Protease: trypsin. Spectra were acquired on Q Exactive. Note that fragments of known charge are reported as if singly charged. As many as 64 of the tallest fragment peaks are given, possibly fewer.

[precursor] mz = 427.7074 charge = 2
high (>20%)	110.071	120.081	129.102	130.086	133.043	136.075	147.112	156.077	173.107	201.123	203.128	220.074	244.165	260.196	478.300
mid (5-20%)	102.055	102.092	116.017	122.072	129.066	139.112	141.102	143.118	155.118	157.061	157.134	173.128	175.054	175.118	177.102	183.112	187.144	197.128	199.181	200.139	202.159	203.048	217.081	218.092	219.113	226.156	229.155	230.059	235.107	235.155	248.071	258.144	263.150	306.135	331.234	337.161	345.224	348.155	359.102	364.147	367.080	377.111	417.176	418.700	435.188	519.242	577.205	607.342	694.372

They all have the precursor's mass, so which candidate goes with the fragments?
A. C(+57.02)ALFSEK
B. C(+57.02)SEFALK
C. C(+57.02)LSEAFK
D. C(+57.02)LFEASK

B, namely C(+57.02)SEFALK.

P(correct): 99%
Peak assignments: 147.112 = y1 | 260.196 = y2 | 331.234 = y3 | 478.300 = y4 | 607.342 = y5 | 694.372 = y6 | 248.071 = b2 | 377.111 = b3 | 129.102 = y1-H2O | 130.086 = y1-NH3 | 230.059 = b2-H2O | 359.102 = b3-H2O | 577.205 = b5-H2O | 133.043 = a1 | 220.074 = a2 | 418.700 = precursor-H2O++ | 217.081 = internal SE | 219.113 = internal FA | 348.155 = internal EFA | 364.147 = internal SEF | 435.188 = internal SEFA | 102.055 = immonium E | 120.081 = immonium F